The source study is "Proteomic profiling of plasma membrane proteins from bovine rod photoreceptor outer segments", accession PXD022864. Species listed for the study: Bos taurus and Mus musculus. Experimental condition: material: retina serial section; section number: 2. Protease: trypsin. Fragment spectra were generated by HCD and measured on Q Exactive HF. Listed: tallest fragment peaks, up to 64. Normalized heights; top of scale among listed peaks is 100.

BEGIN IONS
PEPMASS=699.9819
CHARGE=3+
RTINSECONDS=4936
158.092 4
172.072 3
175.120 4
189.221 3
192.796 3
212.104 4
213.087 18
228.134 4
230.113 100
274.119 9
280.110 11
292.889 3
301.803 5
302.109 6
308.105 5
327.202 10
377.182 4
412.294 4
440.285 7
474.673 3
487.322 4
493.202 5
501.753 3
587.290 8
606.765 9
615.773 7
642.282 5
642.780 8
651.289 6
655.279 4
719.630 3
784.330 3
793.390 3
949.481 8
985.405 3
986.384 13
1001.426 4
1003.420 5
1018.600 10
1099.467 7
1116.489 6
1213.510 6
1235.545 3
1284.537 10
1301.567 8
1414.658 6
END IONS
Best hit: QTFTGHESDINAIC(+57.02)FFPN 90%
Modifications: carbamidomethylation on C14
Calculated monoisotopic mass: 2096.9262 Da
Precursor error: -1.1 ppm
Intensity explained: 70%
Cleavages seen: 7 of 17
Peak assignments: 230.113 is b2, 213.087 is b2-17, 986.384 is b9-17, 280.110 is internal C(+57.02)F-28, 1284.537 is b12-17, 606.765 is b11-18^2+, 1301.567 is b12, 642.780 is b12-17^2+, 1099.467 is b10-17, 615.773 is b11^2+, 651.289 is b12^2+, 1116.489 is b10, 1414.658 is b13, 1213.510 is b11-17, 308.105 is internal C(+57.02)F, 1003.420 is b9, 642.282 is b12-18^2+, 493.202 is b9-18^2+, 377.182 is b3, 228.134 is internal IN, 655.279 is b6-17, 212.104 is b2-18, 985.405 is b9-18, 784.330 is b7-17